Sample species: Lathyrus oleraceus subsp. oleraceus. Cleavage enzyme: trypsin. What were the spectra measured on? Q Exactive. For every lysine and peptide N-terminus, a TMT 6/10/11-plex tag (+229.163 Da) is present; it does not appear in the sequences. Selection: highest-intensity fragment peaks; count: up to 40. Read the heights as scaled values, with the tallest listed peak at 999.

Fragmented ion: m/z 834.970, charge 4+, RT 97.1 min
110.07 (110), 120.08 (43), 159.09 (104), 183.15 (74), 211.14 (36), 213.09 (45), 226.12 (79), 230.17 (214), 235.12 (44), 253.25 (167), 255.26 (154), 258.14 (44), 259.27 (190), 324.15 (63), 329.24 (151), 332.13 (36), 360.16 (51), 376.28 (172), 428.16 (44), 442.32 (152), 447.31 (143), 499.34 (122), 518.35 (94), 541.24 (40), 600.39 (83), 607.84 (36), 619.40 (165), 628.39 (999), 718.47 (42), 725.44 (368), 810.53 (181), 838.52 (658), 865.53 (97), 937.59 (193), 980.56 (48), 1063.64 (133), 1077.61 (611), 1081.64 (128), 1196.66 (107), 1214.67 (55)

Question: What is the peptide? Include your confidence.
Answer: VIGEPIVSGLALDGSWLWHPDFVTAAK
Match probability: 0.99
Lower-ranked matches: none

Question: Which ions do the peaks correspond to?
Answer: 110.07 [immonium H], 120.08 [immonium F], 159.09 [immonium W], 183.15 [int. PI-28], 211.14 [int. PI], 213.09 [int. PD], 230.17 [intact tag], 235.12 [int. HP], 258.14 [int. SGL], 324.15 [int. WH], 329.24 [b_1], 360.16 [int. PDF], 376.28 [y_1], 442.32 [b_2], 447.31 [y_2], 499.34 [b_3], 518.35 [y_3], 600.39 [a_4], 607.84 [y_9(2+)], 619.40 [y_4], 628.39 [b_4], 718.47 [y_5], 725.44 [b_5], 810.53 [a_6], 838.52 [b_6], 865.53 [y_6], 937.59 [b_7], 980.56 [y_7], 1063.64 [b_9-18], 1077.61 [y_8], 1081.64 [b_9], 1196.66 [y_9-18], 1214.67 [y_9]